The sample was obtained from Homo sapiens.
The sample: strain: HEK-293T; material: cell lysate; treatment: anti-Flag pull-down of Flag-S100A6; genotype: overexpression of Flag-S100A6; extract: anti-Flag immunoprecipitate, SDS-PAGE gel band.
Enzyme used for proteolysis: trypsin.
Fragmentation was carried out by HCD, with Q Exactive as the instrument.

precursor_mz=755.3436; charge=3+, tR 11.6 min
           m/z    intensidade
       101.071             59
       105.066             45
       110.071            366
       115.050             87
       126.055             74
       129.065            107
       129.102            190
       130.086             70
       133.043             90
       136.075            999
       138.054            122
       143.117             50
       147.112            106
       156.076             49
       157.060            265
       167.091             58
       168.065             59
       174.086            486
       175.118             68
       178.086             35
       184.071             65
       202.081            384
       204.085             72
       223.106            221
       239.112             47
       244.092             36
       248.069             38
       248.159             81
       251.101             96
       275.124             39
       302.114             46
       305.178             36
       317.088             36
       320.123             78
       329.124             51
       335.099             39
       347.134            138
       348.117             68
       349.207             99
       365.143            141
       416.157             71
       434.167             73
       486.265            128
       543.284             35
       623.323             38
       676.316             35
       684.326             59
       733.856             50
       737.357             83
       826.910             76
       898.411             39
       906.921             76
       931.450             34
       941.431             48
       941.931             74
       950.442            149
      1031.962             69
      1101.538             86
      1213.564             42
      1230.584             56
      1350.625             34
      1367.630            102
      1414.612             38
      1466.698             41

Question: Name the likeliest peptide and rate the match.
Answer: NSYSC(cam)SVVHEGLH(cam)NHHTTK
Match probability: 85%

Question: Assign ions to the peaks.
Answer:
* 147.112 = y1
* 248.159 = y2
* 349.207 = y3
* 486.265 = y4
* 623.323 = y5
* 737.357 = y6
* 931.450 = y7
* 1101.538 = y9
* 1230.584 = y10
* 1367.630 = y11
* 684.326 = y11(2+)
* 1466.698 = y12
* 733.856 = y12(2+)
* 826.910 = y14(2+)
* 906.921 = y15(2+)
* 950.442 = y16(2+)
* 1031.962 = y17(2+)
* 202.081 = b2
* 365.143 = b3
* 129.102 = y1-H2O
* 130.086 = y1-NH3
* 1213.564 = y10-NH3
* 1350.625 = y11-NH3
* 898.411 = y15-NH3(2+)
* 941.431 = y16-H2O(2+)
* 941.931 = y16-NH3(2+)
* 184.071 = b2-H2O
* 347.134 = b3-H2O
* 348.117 = b3-NH3
* 434.167 = b4-H2O
* 174.086 = a2
* 223.106 = int(SY-CO)
* 239.112 = int(HT)
* 248.069 = int(SC(cam))
* 251.101 = int(SY)
* 275.124 = int(HH)
* 317.088 = int(SC(cam)S-H2O)
* 335.099 = int(SC(cam)S)
* 110.071 = imm(H)
* 133.043 = imm(C(cam))
* 136.075 = imm(Y)

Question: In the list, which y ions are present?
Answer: y1, y2, y3, y4, y5, y6, y7, y9, y10, y11, y12, y14, y15, y16 and y17.

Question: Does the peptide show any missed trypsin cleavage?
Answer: Zero missed sites.

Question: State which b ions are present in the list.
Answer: b2 and b3.